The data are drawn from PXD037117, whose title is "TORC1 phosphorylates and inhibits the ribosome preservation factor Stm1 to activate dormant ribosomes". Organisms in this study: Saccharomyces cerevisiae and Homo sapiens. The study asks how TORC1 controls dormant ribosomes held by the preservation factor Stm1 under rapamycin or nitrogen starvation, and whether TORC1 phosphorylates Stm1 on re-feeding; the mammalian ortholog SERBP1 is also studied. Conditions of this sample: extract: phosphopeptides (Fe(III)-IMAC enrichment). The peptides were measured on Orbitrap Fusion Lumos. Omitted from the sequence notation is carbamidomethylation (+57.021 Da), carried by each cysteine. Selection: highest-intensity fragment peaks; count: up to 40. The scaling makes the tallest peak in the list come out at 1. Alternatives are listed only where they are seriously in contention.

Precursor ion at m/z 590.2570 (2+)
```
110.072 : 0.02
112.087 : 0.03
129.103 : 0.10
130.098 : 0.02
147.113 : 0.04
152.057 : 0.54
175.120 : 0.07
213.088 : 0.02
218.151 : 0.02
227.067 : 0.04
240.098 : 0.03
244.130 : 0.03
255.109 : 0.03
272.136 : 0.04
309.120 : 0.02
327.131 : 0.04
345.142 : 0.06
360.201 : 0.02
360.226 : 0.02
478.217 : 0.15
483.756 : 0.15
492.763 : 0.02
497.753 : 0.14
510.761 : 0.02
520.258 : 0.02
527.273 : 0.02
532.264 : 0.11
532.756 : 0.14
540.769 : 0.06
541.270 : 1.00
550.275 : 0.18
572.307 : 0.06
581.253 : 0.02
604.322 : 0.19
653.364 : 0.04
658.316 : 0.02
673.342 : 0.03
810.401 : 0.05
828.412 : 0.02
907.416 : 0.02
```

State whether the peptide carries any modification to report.
Yes. To report: phosphorylation on S4.

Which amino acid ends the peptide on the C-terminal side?
Arginine, i.e. R.

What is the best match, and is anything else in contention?
DRHS[+79.9663]PFGQR
Certainty: 0.99

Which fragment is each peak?
175.12 -> y1, 360.20 -> y3, 604.32 -> y5, 272.14 -> b2, 673.34 -> y6-H3PO4, 810.40 -> y7-H3PO4, 483.76 -> y8-H3PO4²⁺, 255.11 -> b2-NH3, 478.22 -> b4-H3PO4, 907.42 -> b8-H3PO4, 541.27 -> precursor-H3PO4²⁺, 581.25 -> precursor-H2O²⁺, 110.07 -> immonium H, 112.09 -> immonium R-NH3

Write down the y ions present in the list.
y1, y3 and y5.

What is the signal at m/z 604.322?
The signal at m/z 604.322 corresponds to y5, namely the last 5 residues (PFGQR), charge 1+.

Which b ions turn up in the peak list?
b2.

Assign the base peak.
The ion precursor-H3PO4²⁺ gives the peak at m/z 541.270; it corresponds to the whole peptide after loss of phosphoric acid.